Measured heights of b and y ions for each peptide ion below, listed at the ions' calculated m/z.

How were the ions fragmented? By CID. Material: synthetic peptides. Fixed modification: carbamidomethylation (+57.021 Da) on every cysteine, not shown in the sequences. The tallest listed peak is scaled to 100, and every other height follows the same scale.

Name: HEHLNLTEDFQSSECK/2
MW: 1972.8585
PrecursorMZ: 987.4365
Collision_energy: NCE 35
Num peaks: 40
307.143 7 y2
404.168 2 b3
436.186 2 y3
517.252 10 b4
523.218 9 y4
545.252 1 b9++
565.227 1 y9++
610.250 20 y5
618.786 1 b10++
631.295 12 b5
672.293 1 y11++
682.815 1 b11++
726.331 5 b12++
729.314 1 y12++
738.309 8 y6
744.379 28 b6
769.847 1 b13++
785.856 1 y13++
834.368 5 b14++
845.426 24 b7
854.386 100 y14++
885.377 61 y7
914.384 18 b15++
918.907 22 y15++
974.469 12 b8
1000.404 24 y8
1089.496 46 b9
1129.447 24 y9
1230.494 56 y10
1236.564 13 b10
1343.578 27 y11
1364.623 24 b11
1451.655 6 b12
1457.621 53 y12
1538.687 2 b13
1570.705 30 y13
1667.730 17 b14
1707.764 38 y14
1827.760 1 b15
1836.807 1 y15

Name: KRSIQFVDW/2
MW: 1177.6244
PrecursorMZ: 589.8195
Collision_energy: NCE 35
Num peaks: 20
205.097 5 y1
243.163 1 b4++
285.203 4 b2
307.193 1 b5++
320.124 16 y2
372.235 2 b3
380.727 2 b6++
419.193 2 y3
430.261 8 b7++
485.319 4 b4
487.775 100 b8++
566.261 6 y4
613.378 11 b5
694.320 1 y5
760.446 8 b6
807.404 1 y6
859.515 26 b7
894.436 1 y7
974.542 9 b8
1050.537 1 y8

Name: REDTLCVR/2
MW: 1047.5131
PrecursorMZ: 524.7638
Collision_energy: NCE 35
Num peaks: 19
175.119 14 y1
251.616 1 b4++
274.155 4 y4++
274.187 4 y2
286.151 8 b2
308.158 2 b5++
324.679 1 y5++
382.192 1 y6++
388.174 1 b6++
401.178 80 b3
434.218 4 y3
437.708 1 b7++
547.302 5 y4
615.310 18 b5
648.350 100 y5
763.377 18 y6
775.340 22 b6
874.409 22 b7
892.419 20 y7

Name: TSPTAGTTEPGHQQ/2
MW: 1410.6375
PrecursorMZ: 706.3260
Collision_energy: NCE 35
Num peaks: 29
275.135 1 y2
286.140 1 b3
387.187 1 b4
412.194 1 y3
449.207 1 y8++
458.225 2 b5
469.215 1 y4
477.717 1 y9++
513.236 1 y10++
515.246 1 b6
566.268 36 y5
569.262 1 b12++
612.286 100 y12++
616.294 2 b7
633.291 1 b13++
655.802 1 y13++
695.311 4 y6
717.341 1 b8
796.358 8 y7
846.384 13 b9
897.406 4 y8
943.437 1 b10
954.428 16 y9
1000.458 1 b11
1025.465 4 y10
1126.512 1 y11
1137.517 1 b12
1223.565 2 y12
1265.576 1 b13